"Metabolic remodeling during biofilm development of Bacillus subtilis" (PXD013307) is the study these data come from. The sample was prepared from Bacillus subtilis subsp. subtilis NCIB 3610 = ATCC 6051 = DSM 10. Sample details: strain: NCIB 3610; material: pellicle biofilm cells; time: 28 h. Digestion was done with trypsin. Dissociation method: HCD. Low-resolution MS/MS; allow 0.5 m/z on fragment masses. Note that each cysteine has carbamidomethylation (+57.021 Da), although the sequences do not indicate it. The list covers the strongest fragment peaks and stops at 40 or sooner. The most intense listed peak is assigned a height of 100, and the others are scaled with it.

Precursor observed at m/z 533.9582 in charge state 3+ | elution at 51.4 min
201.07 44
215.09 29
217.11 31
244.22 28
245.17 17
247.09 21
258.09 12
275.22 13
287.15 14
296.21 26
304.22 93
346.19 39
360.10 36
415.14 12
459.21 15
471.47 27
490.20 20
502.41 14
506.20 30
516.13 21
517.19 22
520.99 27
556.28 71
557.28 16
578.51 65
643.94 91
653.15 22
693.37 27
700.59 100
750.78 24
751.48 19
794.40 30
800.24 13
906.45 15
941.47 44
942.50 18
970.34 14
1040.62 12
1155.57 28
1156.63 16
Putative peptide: VTLMDVFTHPIAQK 99%
Modified residues: none
Formula: C73H118N18O20S
Calculated monoisotopic mass: 1598.8490 Da
Mass error: +2.3 ppm
Intensity explained: 61%
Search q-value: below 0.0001
Measured neutral mass: 1598.853 Da
Order taken from the database: Q13-K14
Assignments: 201.07: b2; 258.09: y2-NH3; 275.22: y2; 296.21: b3-H2O; 346.19: y3; 459.21: y4; 471.47: y8++; 520.99: y9++; 556.28: y5; 557.28: y5 isotope; 578.51: y10++; 643.94: y11++; 693.37: y6; 700.59: y12++; 750.78: y13++; 794.40: y7; 941.47: y8; 942.50: y8 isotope; 1040.62: y9; 1155.57: y10; 1156.63: y10 isotope